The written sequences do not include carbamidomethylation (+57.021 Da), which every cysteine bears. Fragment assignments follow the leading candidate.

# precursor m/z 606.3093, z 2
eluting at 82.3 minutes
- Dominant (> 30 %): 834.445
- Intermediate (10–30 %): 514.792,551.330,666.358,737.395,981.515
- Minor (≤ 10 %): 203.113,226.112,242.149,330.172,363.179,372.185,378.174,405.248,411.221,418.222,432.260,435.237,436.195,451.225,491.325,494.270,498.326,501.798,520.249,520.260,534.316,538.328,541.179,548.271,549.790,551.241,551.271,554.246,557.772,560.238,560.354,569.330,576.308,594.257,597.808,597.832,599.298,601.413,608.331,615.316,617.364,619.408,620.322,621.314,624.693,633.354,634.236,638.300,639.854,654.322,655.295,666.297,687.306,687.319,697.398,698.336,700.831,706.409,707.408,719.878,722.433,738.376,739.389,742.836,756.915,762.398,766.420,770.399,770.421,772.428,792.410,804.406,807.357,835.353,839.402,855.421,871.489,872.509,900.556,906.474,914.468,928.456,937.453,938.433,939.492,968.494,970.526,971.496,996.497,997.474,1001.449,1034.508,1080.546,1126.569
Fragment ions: 432.260 y4, 666.358 y6, 737.395 y7, 834.445 y8, 981.515 y9, 597.808 parent-NH3^2
Possible sequences:
- [Delta:H(2)C(2)]-FGFPAFSGISR: high, 85%
Calculated monoisotopic mass: 1210.6135 Da; Share of listed intensity explained: 30%; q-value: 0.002; From protein: Biliverdin reductase A (BLVRA, P53004); Position in protein: 162-172; Stretches of unproven order: F1-G2, F6-S7, G8-R11

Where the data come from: Sample species: Homo sapiens. Conditions of this sample: material: esophagogastric junction tissue. Digestion of the proteins employed trypsin. Instrument | autoflex.